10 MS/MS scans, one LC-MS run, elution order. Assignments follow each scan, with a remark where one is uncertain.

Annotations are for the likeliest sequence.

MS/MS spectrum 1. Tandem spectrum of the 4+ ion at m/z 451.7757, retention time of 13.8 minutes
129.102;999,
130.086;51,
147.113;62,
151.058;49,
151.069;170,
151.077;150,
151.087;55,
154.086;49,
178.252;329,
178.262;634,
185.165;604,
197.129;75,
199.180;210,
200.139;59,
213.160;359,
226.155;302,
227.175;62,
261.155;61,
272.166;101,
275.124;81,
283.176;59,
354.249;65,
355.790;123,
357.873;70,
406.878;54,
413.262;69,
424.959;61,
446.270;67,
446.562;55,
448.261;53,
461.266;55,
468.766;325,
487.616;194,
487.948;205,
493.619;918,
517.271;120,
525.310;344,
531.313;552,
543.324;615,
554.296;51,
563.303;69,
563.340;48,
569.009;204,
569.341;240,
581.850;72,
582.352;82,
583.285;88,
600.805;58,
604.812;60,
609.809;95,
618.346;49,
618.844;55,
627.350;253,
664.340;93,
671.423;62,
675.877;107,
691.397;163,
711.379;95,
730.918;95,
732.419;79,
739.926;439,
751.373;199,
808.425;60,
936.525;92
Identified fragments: 129.102 is y1-18, 493.619 is y13^3, 543.324 is y5, 185.165 is a2, 531.313 is y14^3, 739.926 is y13^2, 213.160 is b2, 226.155 is internal-PK, 627.350 is y11^2, 569.341 is y15^3 iso1, 199.180 is internal-LL-28, 569.009 is y15^3, 691.397 is y12^2, 272.166 is y5^2, 730.918 is y13-18^2, 563.303 is y10^2, 446.270 is y4, 354.249 is internal-PKK, 671.423 is y6, 227.175 is internal-LL, 147.113 is y1, 261.155 is y2, 283.176 is internal-KPG, 461.266 is y12^3, 618.844 is y11-18^2 iso1, 448.261 is y8^2, 130.086 is y1-17, 554.296 is y10-18^2, 618.346 is y11-18^2
Putative peptide: VLLPKKTESHKPGKNK
Probability correct: 99%
Not ruled out: nothing close
Modifications: none
Intensity explained: 60%
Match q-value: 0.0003
Species: Homo sapiens
Measured neutral mass: 1803.074 Da
Stretches of unproven order: T7-E8, S9-H10, G13-K14

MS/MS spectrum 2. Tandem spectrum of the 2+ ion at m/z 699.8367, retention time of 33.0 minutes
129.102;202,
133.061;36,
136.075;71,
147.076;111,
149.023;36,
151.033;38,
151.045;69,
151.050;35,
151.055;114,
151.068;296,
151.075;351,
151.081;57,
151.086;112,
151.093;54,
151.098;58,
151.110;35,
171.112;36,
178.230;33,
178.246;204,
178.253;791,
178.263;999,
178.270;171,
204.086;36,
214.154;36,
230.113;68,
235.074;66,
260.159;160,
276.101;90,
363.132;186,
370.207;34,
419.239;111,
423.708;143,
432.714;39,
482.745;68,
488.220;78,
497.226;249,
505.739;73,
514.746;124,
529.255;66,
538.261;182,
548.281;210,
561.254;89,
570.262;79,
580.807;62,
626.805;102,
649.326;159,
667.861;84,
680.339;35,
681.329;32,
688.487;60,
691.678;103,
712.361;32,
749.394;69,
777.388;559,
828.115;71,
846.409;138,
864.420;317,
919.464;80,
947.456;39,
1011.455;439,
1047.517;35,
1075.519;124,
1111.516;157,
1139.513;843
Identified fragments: 1139.513 is b9, 777.388 is b6, 1011.455 is b8, 864.420 is b7, 497.226 is b8-18^2, 548.281 is b4, 363.132 is internal-QSM[Oxidation], 260.159 is y3, 649.326 is b5, 1111.516 is a9, 423.708 is b7-18^2, 846.409 is b7-18, 1075.519 is b9-64, 419.239 is b3, 147.076 is y2, 626.805 is b10^2, 561.254 is b9-18^2, 570.262 is b9^2, 136.075 is imm. Y, 749.394 is a6, 432.714 is b7^2, 947.456 is b8-64, 370.207 is y4-18
Putative peptide: RYVETQSM[Oxidation]QIGA
Probability correct: 99%
Not ruled out: nothing close
Modifications: oxidation on M8
Intensity explained: 46%
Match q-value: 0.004
Species: Homo sapiens
Measured neutral mass: 1397.659 Da
Stretches of unproven order: R1-V3, G11-A12

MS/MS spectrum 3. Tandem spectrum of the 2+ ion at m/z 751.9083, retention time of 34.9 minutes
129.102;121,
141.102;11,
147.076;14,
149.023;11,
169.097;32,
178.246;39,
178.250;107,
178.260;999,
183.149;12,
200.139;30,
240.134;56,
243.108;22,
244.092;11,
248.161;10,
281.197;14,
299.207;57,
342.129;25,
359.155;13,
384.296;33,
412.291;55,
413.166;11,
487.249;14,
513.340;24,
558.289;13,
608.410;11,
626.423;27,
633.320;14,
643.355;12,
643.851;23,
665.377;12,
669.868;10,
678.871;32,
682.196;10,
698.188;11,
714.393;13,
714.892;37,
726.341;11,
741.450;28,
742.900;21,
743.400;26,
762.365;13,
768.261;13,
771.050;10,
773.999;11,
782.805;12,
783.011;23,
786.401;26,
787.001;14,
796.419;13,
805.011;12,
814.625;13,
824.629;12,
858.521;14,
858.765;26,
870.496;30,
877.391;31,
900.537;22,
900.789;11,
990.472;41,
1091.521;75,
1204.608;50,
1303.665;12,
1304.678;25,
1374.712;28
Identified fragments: 1091.521 is y11, 299.207 is b3, 412.291 is b4, 1204.608 is y12, 990.472 is y10, 384.296 is a4, 678.871 is b13^2, 877.391 is y9, 200.139 is b2, 870.496 is b8, 1374.712 is y14, 741.450 is b7, 626.423 is b6, 743.400 is p-17^2, 513.340 is b5, 742.900 is p-18^2, 633.320 is y7, 281.197 is b3-18, 147.076 is y2, 714.393 is b14^2, 762.365 is y8, 359.155 is internal-GTEA, 643.355 is b12^2, 1303.665 is y13, 608.410 is b6-18, 669.868 is b13-18^2
Putative peptide: KAVLTIDEKGTEAAG
Probability correct: 99%
Not ruled out: nothing close
Modifications: none
Intensity explained: 28%
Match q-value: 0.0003
Species: Homo sapiens
Measured neutral mass: 1501.802 Da
Stretches of unproven order: K9-E12

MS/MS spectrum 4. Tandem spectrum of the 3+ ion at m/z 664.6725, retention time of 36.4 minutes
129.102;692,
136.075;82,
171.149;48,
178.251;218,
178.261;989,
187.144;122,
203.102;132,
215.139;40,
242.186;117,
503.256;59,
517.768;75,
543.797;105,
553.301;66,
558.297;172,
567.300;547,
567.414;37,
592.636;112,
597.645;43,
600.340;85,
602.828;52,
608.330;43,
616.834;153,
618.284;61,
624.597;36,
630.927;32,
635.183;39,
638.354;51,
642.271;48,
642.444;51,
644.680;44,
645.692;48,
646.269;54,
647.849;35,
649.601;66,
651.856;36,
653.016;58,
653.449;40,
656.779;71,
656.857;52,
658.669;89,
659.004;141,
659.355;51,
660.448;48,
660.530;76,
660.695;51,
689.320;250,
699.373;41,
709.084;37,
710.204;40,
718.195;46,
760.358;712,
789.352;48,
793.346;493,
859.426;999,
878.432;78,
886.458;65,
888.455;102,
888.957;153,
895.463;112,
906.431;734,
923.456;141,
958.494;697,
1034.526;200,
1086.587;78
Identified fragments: 859.426 is y9, 906.431 is b7, 760.358 is y8, 958.494 is y10, 567.300 is b9^2, 793.346 is b6, 689.320 is y7, 1034.526 is b8, 558.297 is b9-18^2, 616.834 is b10^2, 659.004 is p-17^3, 203.102 is y2, 242.186 is internal-LK, 895.463 is b16^2, 543.797 is y11^2, 658.669 is p-18^3, 600.340 is y12^2, 136.075 is imm. Y, 878.432 is a7, 1086.587 is y11, 517.768 is b8^2, 886.458 is b16-18^2, 618.284 is y6, 503.256 is y5
Putative peptide: QRESYELKVVAADRGSPS
Probability correct: 90%
Not ruled out: nothing close
Modifications: none
Intensity explained: 61%
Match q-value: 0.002
Species: Homo sapiens
Measured neutral mass: 1990.996 Da
Stretches of unproven order: Q1-E6, R14-S16, P17-S18

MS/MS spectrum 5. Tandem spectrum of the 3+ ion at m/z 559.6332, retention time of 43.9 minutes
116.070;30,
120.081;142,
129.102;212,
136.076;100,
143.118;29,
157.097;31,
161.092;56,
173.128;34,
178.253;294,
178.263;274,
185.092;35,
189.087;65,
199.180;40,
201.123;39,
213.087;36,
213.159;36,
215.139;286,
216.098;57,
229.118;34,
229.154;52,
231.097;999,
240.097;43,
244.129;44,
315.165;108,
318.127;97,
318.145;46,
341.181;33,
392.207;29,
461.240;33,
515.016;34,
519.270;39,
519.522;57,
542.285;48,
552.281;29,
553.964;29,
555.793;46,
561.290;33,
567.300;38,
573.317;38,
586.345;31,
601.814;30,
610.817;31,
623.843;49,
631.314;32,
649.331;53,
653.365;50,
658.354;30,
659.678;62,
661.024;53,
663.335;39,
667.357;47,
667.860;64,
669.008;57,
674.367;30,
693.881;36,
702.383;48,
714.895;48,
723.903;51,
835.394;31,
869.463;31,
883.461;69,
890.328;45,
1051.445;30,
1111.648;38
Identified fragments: 231.097 is y2, 120.081 is imm. F, 315.165 is internal-GEK, 318.127 is y3, 189.087 is b2, 161.092 is a2, 649.331 is b6, 723.903 is b14^2, 623.843 is b12^2, 714.895 is b14-18^2, 318.145 is b3-18, 567.300 is b11^2, 213.087 is y2-18, 631.314 is b6-18, 835.394 is b8
Putative peptide: TSFGKQGEKAVLLSPD
Probability correct: 90%
Not ruled out: nothing close
Modifications: none
Intensity explained: 39%
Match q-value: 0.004
Species: Homo sapiens
Measured neutral mass: 1675.878 Da
Stretches of unproven order: T1-S2, F3-Q6, G7-E8, K9-V11, P15-D16

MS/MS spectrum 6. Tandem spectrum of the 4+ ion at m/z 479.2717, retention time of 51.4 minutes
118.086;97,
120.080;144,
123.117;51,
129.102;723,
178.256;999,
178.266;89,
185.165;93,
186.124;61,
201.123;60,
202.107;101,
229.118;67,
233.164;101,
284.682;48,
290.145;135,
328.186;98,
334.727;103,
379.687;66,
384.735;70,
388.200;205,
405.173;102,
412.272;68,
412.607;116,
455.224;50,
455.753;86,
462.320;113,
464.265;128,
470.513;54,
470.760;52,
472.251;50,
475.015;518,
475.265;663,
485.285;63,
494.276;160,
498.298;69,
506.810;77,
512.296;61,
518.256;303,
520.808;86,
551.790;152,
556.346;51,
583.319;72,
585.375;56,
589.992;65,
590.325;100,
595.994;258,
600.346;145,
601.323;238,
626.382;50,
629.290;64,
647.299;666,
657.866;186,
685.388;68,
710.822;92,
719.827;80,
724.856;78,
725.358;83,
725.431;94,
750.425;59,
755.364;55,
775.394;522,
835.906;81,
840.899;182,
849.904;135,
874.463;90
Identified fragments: 647.299 is y5, 475.265 is p-17^4 iso1, 775.394 is y6, 475.015 is p-17^4, 518.256 is y4, 595.994 is y16^3, 601.323 is y10^2, 388.200 is y6^2, 657.866 is y11^2, 494.276 is y8^2, 551.790 is y9^2, 600.346 is b6, 290.145 is y2, 464.265 is b9^2, 405.173 is y3, 328.186 is internal-IVD, 874.463 is y7, 520.808 is b10^2, 455.753 is b9-17^2, 583.319 is b6-17, 229.118 is internal-DL, 379.687 is y6-17^2, 629.290 is y5-18, 512.296 is b10-17^2, 186.124 is b2, 201.123 is internal-DL-28, 750.425 is y13^2, 455.224 is b5-17, 472.251 is b5
Putative peptide: KGTQGKIVDLVKELDRD
Probability correct: 99%
Not ruled out: nothing close
Modifications: none
Intensity explained: 54%
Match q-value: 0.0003
Species: Homo sapiens
Measured neutral mass: 1913.058 Da
Stretches of unproven order: T3-Q4, R16-D17

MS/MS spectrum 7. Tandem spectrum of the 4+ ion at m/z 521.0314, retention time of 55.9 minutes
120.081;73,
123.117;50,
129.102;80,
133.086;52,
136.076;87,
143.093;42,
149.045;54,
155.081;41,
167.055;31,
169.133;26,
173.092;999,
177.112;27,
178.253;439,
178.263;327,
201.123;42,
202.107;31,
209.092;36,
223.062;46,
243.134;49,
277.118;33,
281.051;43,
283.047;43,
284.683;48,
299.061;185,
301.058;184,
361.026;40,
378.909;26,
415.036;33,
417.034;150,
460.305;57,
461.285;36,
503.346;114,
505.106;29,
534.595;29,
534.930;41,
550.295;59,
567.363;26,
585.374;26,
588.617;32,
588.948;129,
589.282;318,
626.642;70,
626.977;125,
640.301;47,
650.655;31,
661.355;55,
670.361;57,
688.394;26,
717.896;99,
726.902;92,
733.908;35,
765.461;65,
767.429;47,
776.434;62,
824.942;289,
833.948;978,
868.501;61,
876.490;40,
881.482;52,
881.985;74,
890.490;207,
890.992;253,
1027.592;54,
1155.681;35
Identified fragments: 173.092 is y2, 833.948 is b15^2, 824.942 is b15-18^2, 890.992 is b16^2 iso1, 890.490 is b16^2, 717.896 is b13-18^2, 726.902 is b13^2, 136.076 is imm. Y, 881.985 is b16-17^2, 776.434 is b14^2, 670.361 is b12^2, 661.355 is b12-18^2, 881.482 is b16-18^2, 243.134 is internal-LE, 767.429 is b14-18^2, 640.301 is b6, 155.081 is y2-18
Putative peptide: EASSHKYVPRAILVDLEPG
Probability correct: 90%
Not ruled out: nothing close
Modifications: none
Intensity explained: 49%
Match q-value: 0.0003
Species: Homo sapiens
Measured neutral mass: 2080.096 Da
Stretches of unproven order: E1-K6, Y7-I12, P18-G19

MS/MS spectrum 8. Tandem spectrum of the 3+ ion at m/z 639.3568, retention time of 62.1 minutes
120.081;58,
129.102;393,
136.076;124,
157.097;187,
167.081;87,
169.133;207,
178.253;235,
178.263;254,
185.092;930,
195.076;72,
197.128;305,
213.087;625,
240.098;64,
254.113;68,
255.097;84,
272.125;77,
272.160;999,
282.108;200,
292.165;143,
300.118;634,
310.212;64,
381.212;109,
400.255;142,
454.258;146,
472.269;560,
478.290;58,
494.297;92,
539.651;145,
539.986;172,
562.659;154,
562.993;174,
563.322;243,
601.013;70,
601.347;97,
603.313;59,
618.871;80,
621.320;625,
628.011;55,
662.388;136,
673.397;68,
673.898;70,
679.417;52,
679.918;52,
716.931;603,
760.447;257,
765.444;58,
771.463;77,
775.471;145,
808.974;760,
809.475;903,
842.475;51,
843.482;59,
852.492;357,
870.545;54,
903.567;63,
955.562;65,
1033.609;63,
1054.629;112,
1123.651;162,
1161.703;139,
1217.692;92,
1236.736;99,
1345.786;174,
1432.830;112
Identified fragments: 272.160 is y3, 185.092 is a2, 809.475 is y15^2 iso1, 808.974 is y15^2, 300.118 is b3, 213.087 is b2, 716.931 is y13^2, 852.492 is y16^2, 197.128 is internal-PV, 760.447 is y14^2, 563.322 is y5, 169.133 is internal-PV-28, 282.108 is b3-18, 157.097 is y2-18, 539.986 is y15^3 iso1, 1123.651 is y10, 775.471 is y7, 539.651 is y15^3, 292.165 is internal-YK, 400.255 is y4, 662.388 is y6, 136.076 is imm. Y, 381.212 is internal-PSPV, 1236.736 is y11, 601.347 is y17^3 iso1, 494.297 is internal-PSPVL, 618.871 is y11^2, 272.125 is a3, 195.076 is b2-18, 601.013 is y17^3, 310.212 is internal-PVL, 903.567 is y8, 843.482 is y16-18^2
Putative peptide: DPSPSPVLGYKIVYKPVG
Probability correct: 99%
Not ruled out: nothing close
Modifications: none
Intensity explained: 68%
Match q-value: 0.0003
Species: Homo sapiens
Measured neutral mass: 1915.049 Da
Stretches of unproven order: P6-V7, G9-Y10, P16-G18

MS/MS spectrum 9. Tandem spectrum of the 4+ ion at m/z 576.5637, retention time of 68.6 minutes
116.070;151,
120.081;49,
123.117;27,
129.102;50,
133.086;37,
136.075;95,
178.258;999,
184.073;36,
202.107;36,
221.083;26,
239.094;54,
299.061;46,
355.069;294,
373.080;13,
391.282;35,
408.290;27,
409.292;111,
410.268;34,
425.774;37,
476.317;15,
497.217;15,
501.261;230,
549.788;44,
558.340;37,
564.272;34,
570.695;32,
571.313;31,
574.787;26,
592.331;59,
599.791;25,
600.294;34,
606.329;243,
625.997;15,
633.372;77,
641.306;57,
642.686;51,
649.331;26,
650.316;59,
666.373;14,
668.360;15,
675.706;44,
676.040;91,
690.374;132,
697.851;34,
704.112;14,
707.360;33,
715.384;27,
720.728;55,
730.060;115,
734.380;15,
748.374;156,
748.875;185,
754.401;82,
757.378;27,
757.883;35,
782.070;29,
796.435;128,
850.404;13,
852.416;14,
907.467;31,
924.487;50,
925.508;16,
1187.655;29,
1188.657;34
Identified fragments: 606.329 is b10^2, 501.261 is b8^2, 116.070 is y1, 690.374 is b12^2, 796.435 is y6, 730.060 is b18^3, 136.075 is imm. Y, 676.040 is b17^3 iso1, 754.401 is b13^2, 633.372 is y5, 642.686 is b16^3, 924.487 is y7, 120.081 is imm. F, 549.788 is b9^2, 675.706 is b17^3, 907.467 is y7-17, 715.384 is internal-PAQYVR
Putative peptide: TPDIRRFDPIPAQYVRVYP
Probability correct: 99%
Not ruled out: nothing close
Modifications: none
Intensity explained: 35%
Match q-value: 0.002
Species: Homo sapiens
Measured neutral mass: 2302.226 Da
Stretches of unproven order: T1-D8, P11-A12, V15-R16

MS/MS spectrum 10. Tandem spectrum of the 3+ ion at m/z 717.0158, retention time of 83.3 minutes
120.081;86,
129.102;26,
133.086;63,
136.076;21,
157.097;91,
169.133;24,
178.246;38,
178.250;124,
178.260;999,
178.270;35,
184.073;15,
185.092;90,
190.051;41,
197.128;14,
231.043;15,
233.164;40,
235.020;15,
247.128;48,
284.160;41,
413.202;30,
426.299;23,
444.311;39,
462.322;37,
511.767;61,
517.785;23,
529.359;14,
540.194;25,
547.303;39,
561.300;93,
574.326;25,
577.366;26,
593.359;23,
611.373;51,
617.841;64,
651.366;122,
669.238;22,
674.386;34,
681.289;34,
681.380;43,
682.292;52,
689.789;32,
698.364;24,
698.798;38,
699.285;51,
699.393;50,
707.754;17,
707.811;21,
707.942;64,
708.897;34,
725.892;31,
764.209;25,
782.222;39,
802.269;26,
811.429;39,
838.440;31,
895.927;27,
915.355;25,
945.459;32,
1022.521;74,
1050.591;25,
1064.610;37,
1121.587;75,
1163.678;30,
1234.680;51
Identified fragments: 561.300 is b9^2, 120.081 is imm. F, 1121.587 is b9, 1022.521 is b8, 617.841 is b10^2, 511.767 is b8^2, 1234.680 is b10, 674.386 is b11^2
Putative peptide: EEEVFLKFVILHAEDDTD
Probability correct: 60%
Not ruled out: something else - 40%
Measured neutral mass: 2148.026 Da

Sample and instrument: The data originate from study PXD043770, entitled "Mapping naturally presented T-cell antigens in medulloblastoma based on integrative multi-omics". The material is from Homo sapiens. Sample conditions: material: brain tumor tissue; clinical group: medulloblastoma; extract: HLA class II immunoprecipitation (Tü39 and L243). Note that the peptides were measured with no protease digestion. Data were collected with HCD fragmentation on Orbitrap Fusion Lumos.